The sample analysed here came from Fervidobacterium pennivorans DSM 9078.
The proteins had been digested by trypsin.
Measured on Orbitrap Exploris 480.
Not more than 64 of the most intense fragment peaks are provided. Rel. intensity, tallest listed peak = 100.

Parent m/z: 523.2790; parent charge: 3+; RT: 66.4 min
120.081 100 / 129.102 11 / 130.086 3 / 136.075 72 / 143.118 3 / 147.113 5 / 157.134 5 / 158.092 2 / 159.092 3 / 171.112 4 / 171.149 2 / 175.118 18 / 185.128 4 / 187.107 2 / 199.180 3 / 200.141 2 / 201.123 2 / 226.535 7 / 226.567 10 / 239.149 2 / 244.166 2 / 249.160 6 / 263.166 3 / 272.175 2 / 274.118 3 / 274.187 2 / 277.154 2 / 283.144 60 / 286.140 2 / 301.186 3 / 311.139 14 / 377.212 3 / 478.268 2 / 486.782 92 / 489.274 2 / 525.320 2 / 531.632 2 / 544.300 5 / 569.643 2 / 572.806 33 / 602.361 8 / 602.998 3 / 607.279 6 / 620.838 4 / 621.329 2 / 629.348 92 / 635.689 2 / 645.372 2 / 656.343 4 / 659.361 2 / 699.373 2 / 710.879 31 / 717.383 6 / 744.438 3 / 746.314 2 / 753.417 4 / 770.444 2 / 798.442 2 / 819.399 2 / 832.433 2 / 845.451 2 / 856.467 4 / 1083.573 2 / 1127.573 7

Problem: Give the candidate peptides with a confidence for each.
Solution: FYIGDVRDLQSVR
Confidence: very strong, 99%

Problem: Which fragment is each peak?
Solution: immonium F (120.081), immonium Y (136.075), internal IG-CO (143.118), y1-NH3 (158.092), internal IG (171.112), y1 (175.118), internal SV (187.107), internal YI-CO (249.160), y2 (274.187), internal YI (277.154), a2 (283.144), internal IGD (286.140), b2 (311.139), y8-NH3(2+) (478.268), y8(2+) (486.782), y4 (489.274), y9(2+) (544.300), y10(2+) (572.806), y5 (602.361), y11-NH3(2+) (620.838), y11(2+) (629.348), y6-H2O (699.373), y12(2+) (710.879), y6 (717.383), y7-NH3 (856.467), y10-NH3 (1127.573)

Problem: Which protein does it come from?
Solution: UDP-glucose 4-epimerase (Ferpe_0104, H9U9S3), residues 58 to 70.

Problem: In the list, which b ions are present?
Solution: b2.

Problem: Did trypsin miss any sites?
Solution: Missed after R7; count 1.